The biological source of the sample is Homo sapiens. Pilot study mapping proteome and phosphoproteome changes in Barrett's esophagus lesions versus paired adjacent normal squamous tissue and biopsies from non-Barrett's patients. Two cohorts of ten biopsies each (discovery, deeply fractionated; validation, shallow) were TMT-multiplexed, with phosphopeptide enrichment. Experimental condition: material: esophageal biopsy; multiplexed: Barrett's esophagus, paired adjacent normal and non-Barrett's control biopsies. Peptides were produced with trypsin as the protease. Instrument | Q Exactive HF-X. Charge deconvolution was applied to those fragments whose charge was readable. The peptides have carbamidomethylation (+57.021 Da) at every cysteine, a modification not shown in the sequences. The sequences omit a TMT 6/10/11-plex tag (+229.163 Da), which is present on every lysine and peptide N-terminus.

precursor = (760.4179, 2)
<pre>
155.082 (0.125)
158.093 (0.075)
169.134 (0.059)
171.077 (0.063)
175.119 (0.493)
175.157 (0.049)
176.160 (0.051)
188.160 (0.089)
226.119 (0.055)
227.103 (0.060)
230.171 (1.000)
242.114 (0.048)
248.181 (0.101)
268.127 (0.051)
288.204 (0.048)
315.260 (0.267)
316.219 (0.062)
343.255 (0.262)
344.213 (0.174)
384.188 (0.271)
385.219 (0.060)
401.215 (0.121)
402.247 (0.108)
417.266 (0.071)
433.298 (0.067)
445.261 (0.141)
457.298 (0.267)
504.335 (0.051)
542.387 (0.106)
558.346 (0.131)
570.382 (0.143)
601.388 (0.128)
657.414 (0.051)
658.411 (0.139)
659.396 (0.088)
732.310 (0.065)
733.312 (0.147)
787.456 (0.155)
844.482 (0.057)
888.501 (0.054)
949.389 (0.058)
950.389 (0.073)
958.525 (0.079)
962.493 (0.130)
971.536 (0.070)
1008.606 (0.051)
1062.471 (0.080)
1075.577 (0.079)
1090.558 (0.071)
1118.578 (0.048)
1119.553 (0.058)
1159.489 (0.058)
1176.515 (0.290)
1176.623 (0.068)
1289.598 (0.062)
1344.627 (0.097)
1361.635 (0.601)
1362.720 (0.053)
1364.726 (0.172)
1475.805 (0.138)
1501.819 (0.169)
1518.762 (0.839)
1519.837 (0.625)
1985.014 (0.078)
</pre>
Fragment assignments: 175.119 = y1, 288.204 = y2, 402.247 = y3, 962.493 = y8, 1075.577 = y9, 1176.623 = y10, 344.213 = b1, 445.261 = b2, 558.346 = b3, 659.396 = b4, 787.456 = b5, 888.501 = b6, 158.093 = y1-NH3, 385.219 = y3-NH3, 971.536 = b7-H2O, 316.219 = a1, 417.266 = a2, 1519.837 = precursor, 230.171 = cleaved tag
Peptide call: NTLTQTTENLR
Probability: 0.99
Next best: n/a
Calculated monoisotopic mass: 1518.8205 Da | Bonds covered: 9 of 10 | Protein match: Desmoplakin (DSP, P15924) | Organism: Homo sapiens | Measured neutral mass: 1518.821 Da | Order taken from the database: T7-E8